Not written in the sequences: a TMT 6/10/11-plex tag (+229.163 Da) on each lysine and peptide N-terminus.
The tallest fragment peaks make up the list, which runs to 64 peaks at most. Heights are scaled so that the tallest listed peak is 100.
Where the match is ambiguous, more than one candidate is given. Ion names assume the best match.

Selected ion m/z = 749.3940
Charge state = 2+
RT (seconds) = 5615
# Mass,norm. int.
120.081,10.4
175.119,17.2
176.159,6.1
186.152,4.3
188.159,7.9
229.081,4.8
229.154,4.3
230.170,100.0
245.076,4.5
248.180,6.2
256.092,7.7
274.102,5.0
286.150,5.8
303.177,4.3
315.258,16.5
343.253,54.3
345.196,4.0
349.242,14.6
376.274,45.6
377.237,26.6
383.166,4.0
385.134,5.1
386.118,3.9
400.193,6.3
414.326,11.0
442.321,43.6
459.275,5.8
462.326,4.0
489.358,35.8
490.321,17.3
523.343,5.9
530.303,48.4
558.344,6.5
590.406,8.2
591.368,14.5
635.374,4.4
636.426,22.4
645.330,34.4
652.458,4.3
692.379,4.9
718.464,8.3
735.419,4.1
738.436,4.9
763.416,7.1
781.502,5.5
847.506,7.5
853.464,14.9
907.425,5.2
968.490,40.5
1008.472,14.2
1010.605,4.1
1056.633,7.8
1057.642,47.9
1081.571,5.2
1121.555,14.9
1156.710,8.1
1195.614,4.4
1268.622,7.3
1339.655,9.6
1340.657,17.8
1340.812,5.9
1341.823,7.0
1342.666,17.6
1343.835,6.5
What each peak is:
175.119,y1 +R
303.177,y2 +Q
530.303,y4 +LN
645.330,y5 +D
907.425,y7 +FD
1008.472,y8 +T
1121.555,y9 +L
377.237,b1 +F
490.321,b2 +L
591.368,b3 +T
738.436,b4 +F
853.464,b5 +D
968.490,b6 +D
1081.571,b7 +L
1195.614,b8 +N
286.150,y2-17
400.193,y3-17
349.242,a1
462.326,a2
120.081,Imm-F
230.170,cleaved tag
Ranked matches:
* FLTFDDLNQR: very strong, 99%
Molecular formula: C65[13C]4H105N16[15N]O20 | Theoretical neutral mass: 1496.7826 Da | Intensity explained: 44% | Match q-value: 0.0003 | Observed mass: 1496.773 Da
Likely interfering peptide: LVPLEQTIK (2+), giving y1 376.274, b2 442.321, y2 489.358, y3 590.406, b4 652.458, y4 718.464, b5 781.502, y5 847.506, b7 1010.605, y7 1057.642, y8 1156.710

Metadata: Organism(s): Drosophila melanogaster. Proteolysis was carried out with trypsin. Mass spectrometer: Orbitrap Fusion. Fragmentation method: HCD.